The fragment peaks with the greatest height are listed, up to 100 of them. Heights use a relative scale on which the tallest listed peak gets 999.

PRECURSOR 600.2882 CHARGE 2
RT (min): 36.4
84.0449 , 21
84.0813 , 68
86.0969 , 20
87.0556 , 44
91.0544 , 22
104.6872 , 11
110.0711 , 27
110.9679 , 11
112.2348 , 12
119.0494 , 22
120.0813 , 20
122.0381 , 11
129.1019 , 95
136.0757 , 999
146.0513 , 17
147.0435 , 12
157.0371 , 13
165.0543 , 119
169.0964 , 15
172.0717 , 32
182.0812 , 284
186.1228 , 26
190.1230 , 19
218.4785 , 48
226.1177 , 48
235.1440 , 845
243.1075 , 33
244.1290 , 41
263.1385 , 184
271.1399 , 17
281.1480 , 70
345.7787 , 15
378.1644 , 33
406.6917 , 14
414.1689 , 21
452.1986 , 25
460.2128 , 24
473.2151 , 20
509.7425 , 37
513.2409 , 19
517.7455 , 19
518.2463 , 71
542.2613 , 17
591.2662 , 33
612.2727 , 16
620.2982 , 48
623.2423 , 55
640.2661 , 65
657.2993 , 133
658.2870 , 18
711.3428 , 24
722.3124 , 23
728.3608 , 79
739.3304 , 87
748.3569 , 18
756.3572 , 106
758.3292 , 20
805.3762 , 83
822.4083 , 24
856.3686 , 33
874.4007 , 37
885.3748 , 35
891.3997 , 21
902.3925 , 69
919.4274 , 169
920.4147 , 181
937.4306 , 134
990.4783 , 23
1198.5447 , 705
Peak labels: 84.0449 -> immonium E-H2O | 136.0757 -> immonium Y | 182.0812 -> y1+ | 235.1440 -> a2+ | 263.1385 -> b2+ | 281.1480 -> y2+ | 378.1644 -> b3+ | 460.2128 -> b7++ | 509.7425 -> b8++ | 805.3762 -> y6-NH3+ | 822.4083 -> y6+ | 902.3925 -> b7-NH3+ | 919.4274 -> b7+ | 920.4147 -> y7-NH3+ | 937.4306 -> y7+
Sequences that fit:
- VYDQQREVY (90%)
Modified residues: none
Monoisotopic mass: 1198.5619 Da
Cleavages seen: 4 of 8
Source protein: Centrosomal protein of 55 kDa (CEP55, Q53EZ4)
Location: 186-194
Species: Homo sapiens
Order not shown by the fragments: V1-Y2, Q4-E7

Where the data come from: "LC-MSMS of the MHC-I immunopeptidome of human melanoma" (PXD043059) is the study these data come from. This one is from Homo sapiens. Sample details: extract: MHC class I immunoprecipitated peptides. Keep in mind that nobody digested this sample with a protease before measuring it. Spectra were acquired on orbitrap.